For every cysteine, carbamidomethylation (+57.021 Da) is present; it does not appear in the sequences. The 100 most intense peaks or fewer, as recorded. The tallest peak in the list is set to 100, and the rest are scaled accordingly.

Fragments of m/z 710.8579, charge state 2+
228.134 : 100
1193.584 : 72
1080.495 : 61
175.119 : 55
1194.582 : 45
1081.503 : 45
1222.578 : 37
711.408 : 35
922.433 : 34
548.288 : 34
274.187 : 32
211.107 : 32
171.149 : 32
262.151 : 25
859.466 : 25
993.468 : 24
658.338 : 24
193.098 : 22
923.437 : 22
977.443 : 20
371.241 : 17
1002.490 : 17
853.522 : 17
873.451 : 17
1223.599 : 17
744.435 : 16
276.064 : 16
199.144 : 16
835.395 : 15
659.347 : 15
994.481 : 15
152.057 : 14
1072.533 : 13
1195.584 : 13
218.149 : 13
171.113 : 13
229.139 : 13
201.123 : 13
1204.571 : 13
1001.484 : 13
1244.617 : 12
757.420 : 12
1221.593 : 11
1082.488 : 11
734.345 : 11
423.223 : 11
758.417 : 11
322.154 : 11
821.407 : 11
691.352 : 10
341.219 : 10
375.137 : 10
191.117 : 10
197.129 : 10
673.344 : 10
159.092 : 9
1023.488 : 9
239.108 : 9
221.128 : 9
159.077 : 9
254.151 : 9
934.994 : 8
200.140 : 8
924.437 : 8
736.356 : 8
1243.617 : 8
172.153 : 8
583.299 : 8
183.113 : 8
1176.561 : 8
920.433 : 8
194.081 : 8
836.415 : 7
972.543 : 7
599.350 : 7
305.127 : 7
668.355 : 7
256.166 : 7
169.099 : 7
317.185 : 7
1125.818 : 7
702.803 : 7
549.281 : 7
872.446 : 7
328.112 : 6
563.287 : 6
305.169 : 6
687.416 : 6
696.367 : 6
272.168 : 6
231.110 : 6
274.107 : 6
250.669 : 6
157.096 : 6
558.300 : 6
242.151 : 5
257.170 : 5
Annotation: 175.119 y1 +R, 548.288 y4 +MIE, 734.345 y6 +AD, 835.395 y7 +T, 922.433 y8 +S, 993.468 y9 +A, 1080.495 y10 +S, 1193.584 y11 +L, 228.134 b2 +VQ, 341.219 b3 +L, 1176.561 y11-NH3, 211.107 b2-NH3, 200.140 a2, 229.139 b2 M+1, 923.437 y8 M+1, 924.437 y8 M+2, 1081.503 y10 M+1, 1194.582 y11 M+1, 1195.584 y11 M+2
Candidate: VQLSASTADMIER
Chance of being right: 99%
Explained intensity: 40%; Bonds covered: 8 of 12; Source protein: Iron ABC transporter periplasmic solute-binding protein (Rmet_3586, Q1LHB8); Species: Cupriavidus metallidurans; Measured neutral mass: 1419.701 Da

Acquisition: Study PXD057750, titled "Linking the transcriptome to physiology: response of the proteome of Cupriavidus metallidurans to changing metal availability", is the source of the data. Biological source: Cupriavidus metallidurans CH34. Conditions of this sample: medium: Tris-buffered mineral salt medium with sodium gluconate. Proteins were subjected to digestion with trypsin. Fragmentation: HCD; instrument: Orbitrap Exploris 480.